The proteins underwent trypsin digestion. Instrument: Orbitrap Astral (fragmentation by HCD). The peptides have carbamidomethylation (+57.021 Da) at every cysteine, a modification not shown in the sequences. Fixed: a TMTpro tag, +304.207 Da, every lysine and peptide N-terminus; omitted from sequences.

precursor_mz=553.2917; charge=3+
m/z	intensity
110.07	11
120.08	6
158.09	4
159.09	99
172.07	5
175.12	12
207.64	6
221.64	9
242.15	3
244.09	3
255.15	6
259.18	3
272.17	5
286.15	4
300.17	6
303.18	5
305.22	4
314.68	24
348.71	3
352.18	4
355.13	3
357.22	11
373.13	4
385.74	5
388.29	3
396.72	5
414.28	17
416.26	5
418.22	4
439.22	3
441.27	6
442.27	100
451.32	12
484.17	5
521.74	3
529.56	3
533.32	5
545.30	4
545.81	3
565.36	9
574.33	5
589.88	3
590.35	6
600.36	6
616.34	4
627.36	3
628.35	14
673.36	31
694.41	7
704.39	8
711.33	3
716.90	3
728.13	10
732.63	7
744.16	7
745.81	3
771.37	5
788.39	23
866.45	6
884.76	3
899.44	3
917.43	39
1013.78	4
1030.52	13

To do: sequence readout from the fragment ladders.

The precursor sits at m/z 553.2917 with charge 3+, so the neutral mass is 1656.853 Da.

The y series is read from the C-terminus and starts from water plus a proton (19.018):
y1 175.12: +156.10 = R
y2 303.18: +128.06 = Q
y3 416.26: +113.08 = L/I
y4 545.30: +129.04 = E
y5 616.34: +71.04 = A
y6 673.36: +57.02 = G
y7 788.39: +115.03 = perhaps D
y8 917.43: +129.04 = E
y9 1030.52: +113.09 = L/I
Last y -> MH+ (whole peptide): 627.34 = a gap that could be H + W, after taking off the terminal +304.21

Reading from the N-terminal end, the b series starts at a proton (1.007):
b1 442.27: +441.26 = H with the terminal +304.21
b2 628.35: +186.08 = W

The steps fix HWLE[115.03]GAELQR, where a mass stands for residues that they leave open. I and L are not distinguished.

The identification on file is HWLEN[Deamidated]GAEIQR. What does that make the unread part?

Gap 115.03 -> N[Deamidated] (115.027)
Calculated mass 1656.854 Da; observed 1656.853 Da.

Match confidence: 99%
Annotation:
175.12: y1
303.18: y2
416.26: y3
545.30: y4
616.34: y5
673.36: y6
788.39: y7
917.43: y8
1030.52: y9
442.27: b1
221.64: b1^2+
628.35: b2
314.68: b2^2+
158.09: y1-NH3
286.15: y2-NH3
771.37: y7-NH3
414.28: a1
600.36: a2
242.15: int. IQ
244.09: int. N[Deamidated]GA
272.17: int. WL-CO
300.17: int. WL
373.13: int. EN[Deamidated]GA
110.07: Imm-H
159.09: Imm-W